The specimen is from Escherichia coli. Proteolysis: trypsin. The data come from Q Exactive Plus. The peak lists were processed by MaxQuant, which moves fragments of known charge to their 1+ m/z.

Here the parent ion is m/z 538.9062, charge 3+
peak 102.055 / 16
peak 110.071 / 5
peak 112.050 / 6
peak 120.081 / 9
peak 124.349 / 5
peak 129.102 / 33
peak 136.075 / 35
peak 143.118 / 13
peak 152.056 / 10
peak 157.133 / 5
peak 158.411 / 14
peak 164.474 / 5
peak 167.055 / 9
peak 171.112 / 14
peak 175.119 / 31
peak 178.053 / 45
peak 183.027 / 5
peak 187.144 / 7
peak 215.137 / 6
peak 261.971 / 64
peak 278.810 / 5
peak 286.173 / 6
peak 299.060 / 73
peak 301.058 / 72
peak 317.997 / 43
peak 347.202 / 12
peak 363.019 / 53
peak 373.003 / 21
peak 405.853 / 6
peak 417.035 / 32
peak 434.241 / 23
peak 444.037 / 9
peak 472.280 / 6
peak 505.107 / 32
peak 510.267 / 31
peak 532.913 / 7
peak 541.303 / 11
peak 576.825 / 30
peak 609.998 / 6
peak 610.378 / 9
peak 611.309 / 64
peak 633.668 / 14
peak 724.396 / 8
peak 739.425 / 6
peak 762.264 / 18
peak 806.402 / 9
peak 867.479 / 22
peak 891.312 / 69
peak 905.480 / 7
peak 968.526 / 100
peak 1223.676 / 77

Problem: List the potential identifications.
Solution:
1. RMDDDEEITYTAR: 0.99

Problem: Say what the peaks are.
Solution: [(102.06, "E immonium"), (136.08, "Y immonium"), (175.12, "y1"), (347.20, "y3"), (510.27, "y4"), (532.91, "prec-H2O+++"), (611.31, "y5"), (724.40, "y6"), (762.26, "b6"), (891.31, "b7")]